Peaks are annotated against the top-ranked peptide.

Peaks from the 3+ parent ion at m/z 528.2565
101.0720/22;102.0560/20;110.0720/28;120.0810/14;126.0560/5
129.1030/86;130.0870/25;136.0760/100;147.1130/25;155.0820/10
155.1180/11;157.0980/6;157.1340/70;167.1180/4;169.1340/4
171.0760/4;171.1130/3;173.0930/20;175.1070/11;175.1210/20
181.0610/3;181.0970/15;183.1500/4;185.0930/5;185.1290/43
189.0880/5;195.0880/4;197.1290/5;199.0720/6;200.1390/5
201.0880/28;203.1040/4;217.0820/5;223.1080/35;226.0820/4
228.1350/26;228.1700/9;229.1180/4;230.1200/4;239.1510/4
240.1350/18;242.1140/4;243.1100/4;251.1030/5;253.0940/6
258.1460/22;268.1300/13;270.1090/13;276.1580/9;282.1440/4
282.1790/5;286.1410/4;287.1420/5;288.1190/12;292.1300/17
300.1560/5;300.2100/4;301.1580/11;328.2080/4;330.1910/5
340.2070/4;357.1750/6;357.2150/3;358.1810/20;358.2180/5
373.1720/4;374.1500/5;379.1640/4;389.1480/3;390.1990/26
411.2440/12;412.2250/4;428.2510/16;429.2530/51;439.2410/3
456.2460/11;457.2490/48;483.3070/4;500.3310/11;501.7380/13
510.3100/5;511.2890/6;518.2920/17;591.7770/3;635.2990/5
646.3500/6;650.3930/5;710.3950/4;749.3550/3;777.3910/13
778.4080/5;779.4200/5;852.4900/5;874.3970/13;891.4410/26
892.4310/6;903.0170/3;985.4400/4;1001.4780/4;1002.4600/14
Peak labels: 101.0720 -> imm. Q | 102.0560 -> imm. E | 129.1030 -> y1-H2O | 130.0870 -> y1-NH3 | 136.0760 -> imm. Y | 147.1130 -> y1 | 157.1340 -> a2 | 167.1180 -> b2-H2O | 185.1290 -> b2 | 258.1460 -> y2-H2O | 270.1090 -> internal AES-H2O | 276.1580 -> y2 | 288.1190 -> internal AES | 373.1720 -> y3-NH3 | 374.1500 -> internal QNM | 379.1640 -> internal SYQ | 390.1990 -> y3 | 501.7380 -> y8-NH3²⁺ | 518.2920 -> y4 | 591.7770 -> y9²⁺ | 635.2990 -> y10²⁺ | 646.3500 -> y5 | 777.3910 -> y6 | 874.3970 -> y7-NH3 | 891.4410 -> y7 | 1001.4780 -> y8-H2O | 1002.4600 -> y8-NH3
Call: LAESYQNMQKNEK, secure
PTMs: none
Theoretical neutral mass: 1581.7457 Da
Precursor error: +1.2 ppm
Explained intensity: 47%
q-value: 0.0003
From protein: Nascent polypeptide-associated complex subunit beta (npc-2, Q7SDU4)
Position in protein: 119-131
Residues the ladder does not order: L1-A2, Y5-Q6

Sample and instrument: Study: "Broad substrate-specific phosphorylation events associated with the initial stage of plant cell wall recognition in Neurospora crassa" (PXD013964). The sample is from Neurospora crassa. The enzyme used for digestion was trypsin. The mass spectrometer used for acquisition was Q Exactive.